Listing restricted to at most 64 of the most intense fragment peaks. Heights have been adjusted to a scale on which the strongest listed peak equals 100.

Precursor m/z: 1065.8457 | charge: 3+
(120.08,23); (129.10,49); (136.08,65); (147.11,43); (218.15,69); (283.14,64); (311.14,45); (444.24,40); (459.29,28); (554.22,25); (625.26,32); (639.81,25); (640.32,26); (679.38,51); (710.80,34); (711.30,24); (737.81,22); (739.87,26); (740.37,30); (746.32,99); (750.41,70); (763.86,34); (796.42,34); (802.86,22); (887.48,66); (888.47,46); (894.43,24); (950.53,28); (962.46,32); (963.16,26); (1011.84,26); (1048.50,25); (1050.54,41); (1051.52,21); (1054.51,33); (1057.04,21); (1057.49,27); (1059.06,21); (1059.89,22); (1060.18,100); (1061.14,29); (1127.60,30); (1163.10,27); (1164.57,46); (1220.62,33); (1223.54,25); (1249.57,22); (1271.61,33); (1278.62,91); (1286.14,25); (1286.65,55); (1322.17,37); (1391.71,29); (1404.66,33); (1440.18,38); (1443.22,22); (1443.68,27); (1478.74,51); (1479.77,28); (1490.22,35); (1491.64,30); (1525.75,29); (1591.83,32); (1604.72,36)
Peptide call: YFNEAMDAHNLNAILSINNYHAGYAAVAK
Match confidence: 90%
PTMs: none; Calculated monoisotopic mass: 3194.5244 Da; Error: -2.8 ppm; Bonds covered: 23 of 28; From protein: Amidase (Celly_0477, F0R9J0); Position in protein: 487-515; Taxon: Cellulophaga lytica; Observed mass: 3194.515 Da; Residues the ladder does not order: Y1-F2, N3-E4, N10-N12, G23-Y24
Peak identities: 120.08 (immonium F), 129.10 (y1-H2O), 136.08 (immonium Y), 147.11 (y1), 218.15 (y2), 283.14 (a2), 311.14 (b2), 444.24 (y9^2+), 459.29 (y5), 554.22 (b4), 625.26 (b5), 639.81 (y12^2+), 640.32 (y12^2+ 13C), 679.38 (y7), 710.80 (b12^2+), 737.81 (b13-NH3^2+), 739.87 (y14^2+), 740.37 (y14^2+ 13C), 746.32 (b13^2+), 750.41 (y8), 796.42 (y15^2+), 802.86 (b14^2+), 887.48 (y9), 888.47 (y17^2+), 1050.54 (y10), 1059.06 (y20^2+), 1060.18 (p-NH3^3+), 1127.60 (y21^2+), 1163.10 (y22^2+), 1164.57 (y11), 1220.62 (y23^2+), 1278.62 (y12), 1286.14 (y24^2+), 1391.71 (y13), 1404.66 (b25^2+), 1440.18 (b26^2+), 1443.22 (y27^2+), 1478.74 (y14), 1491.64 (b13), 1591.83 (y15), 1604.72 (b14)

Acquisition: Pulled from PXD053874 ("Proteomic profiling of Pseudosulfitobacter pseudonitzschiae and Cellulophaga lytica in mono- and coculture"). The study covers Cellulophaga lytica and Pseudosulfitobacter pseudonitzschiae. Sample conditions: material: cells from agar colonies; medium: RMAR agar (1.2% agar). Peptides were generated by digestion with trypsin. Mass spectrometer: Orbitrap Exploris 480. Fragmentation method: HCD.